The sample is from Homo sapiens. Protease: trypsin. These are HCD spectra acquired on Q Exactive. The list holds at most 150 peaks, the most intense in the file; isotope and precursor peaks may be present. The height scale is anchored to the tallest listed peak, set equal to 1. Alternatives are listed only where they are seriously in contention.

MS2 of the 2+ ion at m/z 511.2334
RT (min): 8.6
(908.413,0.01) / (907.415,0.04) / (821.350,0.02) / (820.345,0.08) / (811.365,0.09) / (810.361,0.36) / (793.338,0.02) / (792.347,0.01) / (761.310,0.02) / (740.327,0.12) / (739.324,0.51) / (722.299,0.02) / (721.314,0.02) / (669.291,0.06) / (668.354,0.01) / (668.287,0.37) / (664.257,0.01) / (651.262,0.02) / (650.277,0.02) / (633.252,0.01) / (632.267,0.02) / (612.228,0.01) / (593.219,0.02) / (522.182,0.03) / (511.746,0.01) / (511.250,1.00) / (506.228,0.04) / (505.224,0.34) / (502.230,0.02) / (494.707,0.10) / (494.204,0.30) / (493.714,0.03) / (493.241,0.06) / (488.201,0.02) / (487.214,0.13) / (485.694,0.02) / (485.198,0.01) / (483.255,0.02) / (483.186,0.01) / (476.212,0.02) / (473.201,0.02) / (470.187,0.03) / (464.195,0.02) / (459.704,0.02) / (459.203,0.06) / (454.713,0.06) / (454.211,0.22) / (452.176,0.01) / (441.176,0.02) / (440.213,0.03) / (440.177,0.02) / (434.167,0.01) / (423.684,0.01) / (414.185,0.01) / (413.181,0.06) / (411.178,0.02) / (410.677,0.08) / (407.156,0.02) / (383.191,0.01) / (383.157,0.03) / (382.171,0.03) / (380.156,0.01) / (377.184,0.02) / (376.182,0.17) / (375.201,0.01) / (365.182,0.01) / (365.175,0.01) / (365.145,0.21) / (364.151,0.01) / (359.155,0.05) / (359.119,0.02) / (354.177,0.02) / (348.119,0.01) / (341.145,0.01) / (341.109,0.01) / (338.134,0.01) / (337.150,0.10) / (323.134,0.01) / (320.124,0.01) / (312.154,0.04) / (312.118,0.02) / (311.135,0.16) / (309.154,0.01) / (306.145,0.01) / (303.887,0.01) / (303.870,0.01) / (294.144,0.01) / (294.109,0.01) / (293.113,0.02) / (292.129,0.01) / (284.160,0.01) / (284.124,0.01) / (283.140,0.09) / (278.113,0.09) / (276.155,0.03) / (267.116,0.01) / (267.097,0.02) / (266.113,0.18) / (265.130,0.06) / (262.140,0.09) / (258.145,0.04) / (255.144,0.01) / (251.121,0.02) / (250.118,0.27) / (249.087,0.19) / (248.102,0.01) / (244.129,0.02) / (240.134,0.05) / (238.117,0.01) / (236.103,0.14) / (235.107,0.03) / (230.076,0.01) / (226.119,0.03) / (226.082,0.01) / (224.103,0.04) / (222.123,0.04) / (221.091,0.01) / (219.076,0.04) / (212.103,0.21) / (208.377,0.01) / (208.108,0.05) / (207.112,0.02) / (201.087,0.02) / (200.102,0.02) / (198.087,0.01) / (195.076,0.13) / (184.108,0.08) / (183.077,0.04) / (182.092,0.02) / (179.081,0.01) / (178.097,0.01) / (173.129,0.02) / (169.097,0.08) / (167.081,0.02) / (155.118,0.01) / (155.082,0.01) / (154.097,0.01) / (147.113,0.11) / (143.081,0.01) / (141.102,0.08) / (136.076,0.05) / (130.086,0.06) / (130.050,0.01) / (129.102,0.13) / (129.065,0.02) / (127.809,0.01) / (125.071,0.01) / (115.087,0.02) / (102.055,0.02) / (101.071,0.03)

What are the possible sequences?
NPAAYENDK (99%)

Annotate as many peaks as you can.
739.324 [y6], 668.287 [y5], 810.361 [y7], 505.224 [y4], 454.211 [y8++], 212.103 [b2], 266.113 [b3-NH3], 376.182 [y3], 129.102 [y1-H2O], 487.214 [y4-H2O], 195.076 [b2-NH3], 740.327 [y6 isotope], 147.113 [y1], 337.150 [b4-NH3], 811.365 [y7 isotope], 262.140 [y2], 283.140 [b3], 169.097 [PA internal], 184.108 [a2], 141.102 [PA-CO internal], 454.713 [y8++ isotope], 669.291 [y5 isotope], 130.086 [y1-NH3], 265.130 [b3-H2O], 240.134 [PAA internal], 136.076 [immonium Y], 359.155 [y3-NH3], 506.228 [y4 isotope], 907.415 [y8], 235.107 [AY internal], 522.182 [YEND internal], 354.177 [b4], 293.113 [YE internal], 207.112 [AY-CO internal], 102.055 [immonium E], 377.184 [y3 isotope], 722.299 [y6-NH3], 721.314 [y6-H2O], 244.129 [y2-H2O], 359.119 [END internal], 650.277 [y5-H2O], 407.156 [YEN internal], 488.201 [y4-NH3], 502.230 [prec-H2O++], 115.087 [AA-CO internal], 651.262 [y5-NH3], 793.338 [y7-NH3], 143.081 [AA internal], 792.347 [y7-H2O], 341.109 [END-H2O internal], 908.413 [y8 isotope], 364.151 [AYE internal], 306.145 [AAY internal], 267.116 [b3-NH3 isotope], 230.076 [ND internal], 255.144 [a3]

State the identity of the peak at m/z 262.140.
The annotation at m/z 262.140 is y2, which stands for the last 2 residues (DK), charge 1+.

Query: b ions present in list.
b2, b3 and b4.

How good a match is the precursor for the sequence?
Calculated m/z: 511.2329; error: +1.0 ppm.